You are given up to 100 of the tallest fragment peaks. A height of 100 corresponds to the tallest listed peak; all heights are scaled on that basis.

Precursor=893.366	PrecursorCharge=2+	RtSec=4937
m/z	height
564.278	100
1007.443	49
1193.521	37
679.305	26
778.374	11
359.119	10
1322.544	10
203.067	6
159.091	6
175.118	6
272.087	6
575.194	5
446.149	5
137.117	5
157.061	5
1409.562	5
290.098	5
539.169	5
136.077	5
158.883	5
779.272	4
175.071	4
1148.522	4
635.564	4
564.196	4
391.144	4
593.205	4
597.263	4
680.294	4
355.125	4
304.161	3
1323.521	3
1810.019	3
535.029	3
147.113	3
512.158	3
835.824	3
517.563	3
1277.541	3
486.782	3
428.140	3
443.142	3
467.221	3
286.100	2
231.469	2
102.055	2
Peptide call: SDSSSEWNN[Deamidated]VDPYER 60%; SDSSSEWN[Deamidated]NVDPYER 35%
The site of the modification is ambiguous.
Protein match: Calpain-1 catalytic subunit (CAPN1, P07384)
Taxon: Homo sapiens
Neutral mass: 1784.717 Da
Fragment ions (best match):
- E immonium, 102.055
- Y immonium, 136.077
- W immonium, 159.091
- a2, 175.071
- y1, 175.118
- b2, 203.067
- b3-H2O, 272.087
- b3, 290.098
- y2, 304.161
- b4-H2O, 359.119
- int. SSSE, 391.144
- b5-H2O, 446.149
- y3, 467.221
- y4, 564.278
- b6-H2O, 575.194
- b6, 593.205
- y9 2+, 597.263
- y5, 679.305
- y6, 778.374
- y8, 1007.443
- y9, 1193.521

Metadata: Sample from Homo sapiens. MS/MS fragmentation: HCD.